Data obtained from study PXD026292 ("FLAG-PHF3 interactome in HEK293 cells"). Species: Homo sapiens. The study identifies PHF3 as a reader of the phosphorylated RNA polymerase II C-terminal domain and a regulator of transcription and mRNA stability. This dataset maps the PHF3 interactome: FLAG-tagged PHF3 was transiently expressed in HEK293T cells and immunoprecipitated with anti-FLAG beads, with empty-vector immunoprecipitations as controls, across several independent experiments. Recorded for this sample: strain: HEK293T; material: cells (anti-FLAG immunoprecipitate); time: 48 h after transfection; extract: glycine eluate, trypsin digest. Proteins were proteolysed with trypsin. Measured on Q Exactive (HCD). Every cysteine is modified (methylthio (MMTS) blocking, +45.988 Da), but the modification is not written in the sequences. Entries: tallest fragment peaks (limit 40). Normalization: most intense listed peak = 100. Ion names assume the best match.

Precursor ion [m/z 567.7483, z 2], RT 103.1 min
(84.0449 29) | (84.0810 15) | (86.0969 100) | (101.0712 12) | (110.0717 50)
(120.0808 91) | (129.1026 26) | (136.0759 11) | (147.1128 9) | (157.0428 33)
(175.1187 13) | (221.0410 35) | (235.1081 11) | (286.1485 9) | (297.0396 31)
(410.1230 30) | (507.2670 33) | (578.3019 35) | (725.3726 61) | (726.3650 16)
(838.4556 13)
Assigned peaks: 84.0449 [Q-NH3 immonium]; 86.0969 [L/I immonium]; 101.0712 [Q immonium]; 120.0808 [F immonium]; 175.1187 [y1]; 286.1485 [y2-NH3]; 297.0396 [b2]; 410.1230 [b3]; 507.2670 [y4]; 578.3019 [y5]; 725.3726 [y6]; 838.4556 [y7]
Proposed peptide: M[+15.9949]CLFAGFQR
Chance of being right: 0.99
Modified residues: oxidation on M1
Bonds covered: 5 of 8
Species: Homo sapiens
Residues whose order the peaks leave open: M1-C2, G6-Q8